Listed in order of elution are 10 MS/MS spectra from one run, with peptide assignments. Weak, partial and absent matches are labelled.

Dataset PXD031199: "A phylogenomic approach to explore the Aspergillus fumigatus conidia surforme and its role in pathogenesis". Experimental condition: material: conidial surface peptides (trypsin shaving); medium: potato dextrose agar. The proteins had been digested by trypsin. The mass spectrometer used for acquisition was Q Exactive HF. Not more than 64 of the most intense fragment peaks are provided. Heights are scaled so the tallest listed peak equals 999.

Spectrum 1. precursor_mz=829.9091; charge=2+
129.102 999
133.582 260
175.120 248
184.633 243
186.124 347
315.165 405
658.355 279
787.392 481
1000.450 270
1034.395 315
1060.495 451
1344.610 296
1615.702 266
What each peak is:
mz,ion
175.120,y1
186.124,b2
315.165,b3
658.355,y6
787.392,y7
1060.495,y10
Matches:
* GKEVNATGDEAINNAR: fairly high

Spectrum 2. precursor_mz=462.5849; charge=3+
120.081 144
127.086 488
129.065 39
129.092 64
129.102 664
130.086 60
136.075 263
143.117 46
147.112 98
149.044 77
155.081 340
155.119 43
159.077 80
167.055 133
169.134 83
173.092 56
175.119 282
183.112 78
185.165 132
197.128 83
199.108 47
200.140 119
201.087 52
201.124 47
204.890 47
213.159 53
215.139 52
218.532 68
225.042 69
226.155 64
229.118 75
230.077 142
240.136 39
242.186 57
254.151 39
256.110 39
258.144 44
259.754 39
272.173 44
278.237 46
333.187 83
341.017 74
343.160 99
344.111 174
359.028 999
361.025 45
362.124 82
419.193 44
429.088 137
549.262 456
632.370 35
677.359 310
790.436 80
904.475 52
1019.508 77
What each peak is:
mz,ion
127.086,a2
155.081,b2
175.119,y1
226.155,a3
254.151,b3
333.187,y3
343.160,int(IDN)
549.262,y5
677.359,y6
790.436,y7
904.475,y8
1019.508,y9
Matches:
* GPVIDNIKSEASR: high

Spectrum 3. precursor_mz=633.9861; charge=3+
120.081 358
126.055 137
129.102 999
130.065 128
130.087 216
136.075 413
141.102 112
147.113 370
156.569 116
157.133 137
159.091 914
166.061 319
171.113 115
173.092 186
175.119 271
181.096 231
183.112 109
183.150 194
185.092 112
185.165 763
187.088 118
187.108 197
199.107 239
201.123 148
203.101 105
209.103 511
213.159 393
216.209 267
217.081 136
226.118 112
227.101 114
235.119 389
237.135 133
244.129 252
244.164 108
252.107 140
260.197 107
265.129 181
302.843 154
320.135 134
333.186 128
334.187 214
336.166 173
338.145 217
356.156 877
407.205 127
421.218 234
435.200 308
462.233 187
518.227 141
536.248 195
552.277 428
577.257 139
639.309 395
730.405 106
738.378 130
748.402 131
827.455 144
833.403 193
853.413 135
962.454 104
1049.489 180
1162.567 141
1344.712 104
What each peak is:
mz,ion
185.165,a2
213.159,b2
334.187,int(PVH)
336.166,int(TPH)
338.145,y3-H2O
356.156,y3
407.205,int(TPHA)
421.218,int(SPVH)
435.200,int(PHAE)
552.277,y5
639.309,y6
738.378,y7
748.402,b7
1162.567,b11
Matches:
* LVTPHAEPTTDVSPVHAE: fairly high

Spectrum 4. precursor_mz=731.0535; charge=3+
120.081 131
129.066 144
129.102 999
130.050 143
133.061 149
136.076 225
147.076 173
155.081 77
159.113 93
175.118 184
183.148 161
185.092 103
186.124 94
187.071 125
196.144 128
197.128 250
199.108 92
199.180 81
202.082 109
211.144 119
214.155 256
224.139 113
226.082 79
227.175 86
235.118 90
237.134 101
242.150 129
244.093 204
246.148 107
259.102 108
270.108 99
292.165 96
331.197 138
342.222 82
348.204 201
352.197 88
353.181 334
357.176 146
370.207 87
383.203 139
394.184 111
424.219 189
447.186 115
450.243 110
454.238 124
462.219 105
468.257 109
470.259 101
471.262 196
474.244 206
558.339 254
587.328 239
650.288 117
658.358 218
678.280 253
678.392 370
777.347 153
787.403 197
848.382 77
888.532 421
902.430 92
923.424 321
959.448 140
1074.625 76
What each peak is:
mz,ion
129.066,y1-H2O
130.050,y1-NH3
136.076,imm Y
147.076,y1
214.155,a2
224.139,b2-H2O
242.150,b2
244.093,int(GDA)
246.148,y2
270.108,int(PGD)
352.197,b3-H2O
353.181,b3-NH3
370.207,b3
383.203,y3
424.219,b4-NH3
454.238,y4
462.219,y9++
923.424,y9
Matches:
* QLQAYKPTPIKPGDAEAHVQ: fairly high

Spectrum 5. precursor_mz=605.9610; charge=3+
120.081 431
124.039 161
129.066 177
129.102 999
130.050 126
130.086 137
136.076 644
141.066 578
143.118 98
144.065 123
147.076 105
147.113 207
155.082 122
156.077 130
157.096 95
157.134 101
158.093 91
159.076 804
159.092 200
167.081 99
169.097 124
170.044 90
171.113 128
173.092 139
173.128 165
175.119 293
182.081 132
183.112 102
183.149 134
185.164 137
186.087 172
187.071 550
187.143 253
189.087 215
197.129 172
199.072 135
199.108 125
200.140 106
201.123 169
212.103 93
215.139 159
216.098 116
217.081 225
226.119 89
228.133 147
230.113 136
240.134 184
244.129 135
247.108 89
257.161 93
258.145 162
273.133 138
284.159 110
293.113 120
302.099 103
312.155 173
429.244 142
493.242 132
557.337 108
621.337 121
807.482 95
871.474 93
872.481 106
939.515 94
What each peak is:
mz,ion
129.102,y1-H2O
130.086,y1-NH3
147.113,y1
159.076,a2
159.092,imm W
187.071,b2
257.161,y2-H2O
258.145,y2-NH3
302.099,b3
429.244,y4-CH4SO
493.242,y4
557.337,y5-CH4SO
621.337,y5
807.482,y7-CH4SO
871.474,y7
Matches:
* GEDTLNWEHLKAM[Oxidation]QK: fairly high

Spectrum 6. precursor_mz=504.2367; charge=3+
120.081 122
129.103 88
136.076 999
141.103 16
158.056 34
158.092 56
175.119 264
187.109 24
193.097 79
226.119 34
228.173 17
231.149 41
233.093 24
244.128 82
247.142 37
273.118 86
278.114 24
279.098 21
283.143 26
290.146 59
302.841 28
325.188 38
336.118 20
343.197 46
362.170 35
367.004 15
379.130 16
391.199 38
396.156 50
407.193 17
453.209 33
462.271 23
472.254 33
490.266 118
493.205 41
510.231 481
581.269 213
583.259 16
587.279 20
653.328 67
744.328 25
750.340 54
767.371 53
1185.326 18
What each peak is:
mz,ion
120.081,imm F
136.076,imm Y
158.092,y1-NH3
175.119,y1
226.119,b2-H2O
244.128,b2
247.142,int(VF)
273.118,y2-NH3
278.114,int(YN)
279.098,int(YD)
290.146,y2
325.188,b3-H2O
336.118,int(GYD)
343.197,b3
362.170,int(S[Formyl]VF)
453.209,y3
462.271,a4
472.254,b4-H2O
490.266,b4
493.205,y4-NH3
510.231,y4
581.269,y5
653.328,b5
744.328,y6
750.340,b6-NH3
767.371,b6
Matches:
* KS[Formyl]VFYNYAGYDR: low
* [Formyl]-KSVFYNYAGYDR: very low
The doubt is over which residue is modified.

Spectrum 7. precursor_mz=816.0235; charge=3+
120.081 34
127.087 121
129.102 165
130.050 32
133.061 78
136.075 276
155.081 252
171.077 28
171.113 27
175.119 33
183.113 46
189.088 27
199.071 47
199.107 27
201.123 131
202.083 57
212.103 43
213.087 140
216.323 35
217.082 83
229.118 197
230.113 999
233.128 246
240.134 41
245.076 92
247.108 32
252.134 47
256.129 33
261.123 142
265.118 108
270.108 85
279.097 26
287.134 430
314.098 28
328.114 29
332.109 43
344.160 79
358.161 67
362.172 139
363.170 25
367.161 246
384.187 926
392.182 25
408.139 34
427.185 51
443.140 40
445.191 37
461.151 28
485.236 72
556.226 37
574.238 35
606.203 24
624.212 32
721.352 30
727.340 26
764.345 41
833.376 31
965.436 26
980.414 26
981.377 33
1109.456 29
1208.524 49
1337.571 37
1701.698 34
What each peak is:
mz,ion
127.087,int(PG-CO)
133.061,y1
136.075,imm Y
155.081,int(PG)
171.113,int(TP-CO)
189.088,int(ES-CO)
199.071,int(ES-H2O)
199.107,int(TP)
201.123,a2
202.083,int(SN)
212.103,y2-H2O
213.087,y2-NH3
217.082,int(ES)
229.118,b2
230.113,y2
233.128,int(PY-CO)
245.076,int(DE)
247.108,int(YT-H2O)
252.134,int(PGP)
256.129,int(TPG)
261.123,int(PY)
265.118,int(YT)
270.108,y3-NH3
279.097,int(YD)
287.134,y3
314.098,int(DES-H2O)
332.109,int(DES)
344.160,int(PYT-H2O)
358.161,b3
362.172,int(PYT)
367.161,y4-NH3
384.187,y4
392.182,int(VEY)
408.139,int(EYD)
427.185,b4-H2O
445.191,b4
461.151,int(DESE)
485.236,y5
556.226,b5-H2O
574.238,b5
727.340,y7-H2O
981.377,b8
1109.456,b9
1208.524,b10
1337.571,b11
1701.698,b14
Matches:
* LDESEYDEKVEYSNPYTPGPN: high

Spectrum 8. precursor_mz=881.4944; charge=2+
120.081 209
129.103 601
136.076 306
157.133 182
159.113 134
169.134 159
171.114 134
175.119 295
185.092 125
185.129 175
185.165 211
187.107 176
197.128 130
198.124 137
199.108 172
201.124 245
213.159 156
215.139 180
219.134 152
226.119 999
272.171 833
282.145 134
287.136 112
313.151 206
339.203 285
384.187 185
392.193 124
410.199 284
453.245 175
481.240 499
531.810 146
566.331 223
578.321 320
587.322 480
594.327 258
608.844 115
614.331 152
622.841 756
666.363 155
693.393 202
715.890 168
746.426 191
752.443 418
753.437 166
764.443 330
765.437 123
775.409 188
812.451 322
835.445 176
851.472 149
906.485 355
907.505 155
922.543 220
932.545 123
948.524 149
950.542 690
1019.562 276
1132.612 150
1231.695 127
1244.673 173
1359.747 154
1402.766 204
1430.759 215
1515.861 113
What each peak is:
mz,ion
159.113,a2
187.107,b2
201.124,y2-H2O
219.134,y2
282.145,int(PPS)
287.136,int(SQA)
313.151,int(SPQ)
339.203,int(PQI)
384.187,int(PSQA)
481.240,int(PPSQA)
594.327,int(PPSQAL)
715.890,b14++
752.443,b7
812.451,y8
922.543,a9
950.542,b9
1359.747,b13
Matches:
* VSPQIARPTPPSQALVT: fairly high

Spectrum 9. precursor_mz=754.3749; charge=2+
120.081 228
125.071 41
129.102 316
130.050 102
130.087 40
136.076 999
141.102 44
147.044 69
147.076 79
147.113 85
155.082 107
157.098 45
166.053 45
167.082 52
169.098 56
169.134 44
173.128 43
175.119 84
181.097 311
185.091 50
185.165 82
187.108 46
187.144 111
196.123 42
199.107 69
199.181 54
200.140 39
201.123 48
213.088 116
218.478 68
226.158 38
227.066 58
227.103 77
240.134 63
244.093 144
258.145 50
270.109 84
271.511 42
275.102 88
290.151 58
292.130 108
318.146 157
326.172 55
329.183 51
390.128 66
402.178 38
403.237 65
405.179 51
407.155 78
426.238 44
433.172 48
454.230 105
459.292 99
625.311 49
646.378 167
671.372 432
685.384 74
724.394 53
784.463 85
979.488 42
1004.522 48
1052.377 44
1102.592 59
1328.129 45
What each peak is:
mz,ion
129.102,y1-H2O
130.087,y1-NH3
136.076,imm Y
147.113,y1
200.140,y2-H2O
201.123,y2-NH3
270.109,int(DPG)
275.102,b2-NH3
292.130,b2
318.146,int(PGY)
326.172,int(IPD)
329.183,y3-NH3
390.128,b3-NH3
407.155,b3
433.172,int(DPGY)
454.230,int(PDLQ)
459.292,y4
671.372,y6
784.463,y7
Matches:
* YQDPGYIPDLQAK: high

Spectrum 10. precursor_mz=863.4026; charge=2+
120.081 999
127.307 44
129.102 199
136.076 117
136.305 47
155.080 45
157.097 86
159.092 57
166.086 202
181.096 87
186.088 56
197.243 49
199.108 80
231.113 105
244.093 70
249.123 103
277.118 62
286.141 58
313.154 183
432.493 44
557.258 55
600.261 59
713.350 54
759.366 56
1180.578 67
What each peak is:
mz,ion
120.081,imm F
129.102,a2
157.097,b2
166.086,y1
186.088,int(AN)
244.093,int(NE)
249.123,int(EF-CO)
277.118,int(EF)
286.141,int(GVE)
313.154,y2
600.261,b7
713.350,b8
Matches:
* GVAGGEEIANETGVEFF: fairly high